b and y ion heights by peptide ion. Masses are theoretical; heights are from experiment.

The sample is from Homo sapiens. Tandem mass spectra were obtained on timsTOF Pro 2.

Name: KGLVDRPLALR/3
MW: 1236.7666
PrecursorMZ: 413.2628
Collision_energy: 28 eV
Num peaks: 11
299.208 39 b3
359.240 35 y3
363.243 34 y6^2
420.756 31 y7^2
470.290 53 y8^2
526.832 100 y9^2
532.335 28 b10^2
555.343 82 y10^2
569.377 34 y5
766.457 17 b7
879.541 27 b8

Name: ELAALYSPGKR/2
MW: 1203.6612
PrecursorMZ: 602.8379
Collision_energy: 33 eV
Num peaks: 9
243.134 94 b2
385.208 100 b4
457.288 41 y4
544.320 69 y5
661.356 62 b6
707.383 90 y6
820.468 19 y7
891.505 48 y8
962.542 71 y9

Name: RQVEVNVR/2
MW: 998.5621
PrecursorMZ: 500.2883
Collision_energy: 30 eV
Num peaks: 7
487.299 89 y4
513.278 79 b4
616.341 72 y5
715.410 100 y6
726.389 78 b6
825.458 88 b7
843.468 39 y7

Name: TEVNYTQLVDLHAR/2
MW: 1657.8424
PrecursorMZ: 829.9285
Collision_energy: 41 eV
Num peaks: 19
231.098 36 b2
246.156 68 y2
383.215 52 y3
444.209 71 b4
496.299 100 y4
607.272 91 b5
611.326 95 y5
708.320 77 b6
710.394 85 y6
823.478 95 y7
836.378 69 b7
949.463 44 b8
951.537 48 y8
1052.585 94 y9
1163.558 36 b10
1215.648 74 y10
1276.642 23 b11
1329.691 30 y11
1428.759 45 y12

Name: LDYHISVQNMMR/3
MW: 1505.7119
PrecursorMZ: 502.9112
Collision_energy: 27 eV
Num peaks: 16
306.159 45 y2
437.200 52 y3
529.241 49 b4
535.767 65 b9^2
551.243 74 y4
558.276 46 y9^2
639.808 46 y10^2
642.325 25 b5
679.301 100 y5
697.321 94 y11^2
729.357 36 b6
778.370 43 y6
828.425 22 b7
865.402 42 y7
978.486 38 y8
1070.526 55 b9

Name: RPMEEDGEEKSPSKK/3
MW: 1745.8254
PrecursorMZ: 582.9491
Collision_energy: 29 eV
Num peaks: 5
546.325 100 y5
758.314 74 b6
800.867 68 b14^2
803.462 37 y7
1073.420 26 b9

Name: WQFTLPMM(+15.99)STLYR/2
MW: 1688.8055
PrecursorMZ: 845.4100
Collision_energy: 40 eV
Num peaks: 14
315.145 78 b2
451.266 64 y3
462.214 39 b3
552.314 34 y4
563.261 100 b4
676.345 52 b5
773.398 13 b6
786.381 71 y6
917.422 62 y7
1014.475 75 y8
1127.559 14 y9
1228.606 73 y10
1375.675 63 y11
1515.701 52 b12

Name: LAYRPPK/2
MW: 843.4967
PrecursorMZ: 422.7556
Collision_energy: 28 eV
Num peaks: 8
244.166 12 y2
341.218 15 y3
497.319 11 y4
504.293 21 b4
601.346 26 b5
660.383 48 y5
698.398 15 b6
731.420 100 y6

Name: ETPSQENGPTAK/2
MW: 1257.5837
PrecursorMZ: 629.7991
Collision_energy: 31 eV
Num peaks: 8
319.198 45 y3
416.250 60 y4
473.272 43 y5
587.315 31 y6
716.357 32 y7
844.416 39 y8
931.448 75 y9
1028.501 100 y10

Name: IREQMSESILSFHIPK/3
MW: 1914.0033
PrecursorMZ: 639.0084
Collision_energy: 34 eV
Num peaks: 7
658.334 49 b5
728.409 50 y6
841.493 56 y7
874.409 39 b7
961.441 100 b8
1041.609 100 y9
1074.525 90 b9

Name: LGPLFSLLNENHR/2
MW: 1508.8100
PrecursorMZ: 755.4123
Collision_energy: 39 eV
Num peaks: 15
268.166 27 b3
312.178 44 y2
381.250 24 b4
426.221 25 y3
528.318 43 b5
555.263 18 y4
615.350 29 b6
669.306 59 y5
728.434 8 b7
782.390 93 y6
841.518 24 b8
895.474 53 y7
982.506 100 y8
1129.575 45 y9
1242.659 37 y10

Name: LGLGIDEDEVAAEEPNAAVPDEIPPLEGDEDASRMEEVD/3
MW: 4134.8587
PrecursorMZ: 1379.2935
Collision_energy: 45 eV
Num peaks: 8
894.883 77 y16^2
1112.547 65 b11
1121.986 68 y20^2
1171.521 49 y21^2
1312.627 51 b13
1348.106 72 y25^2
1352.527 82 y12
1481.570 100 y13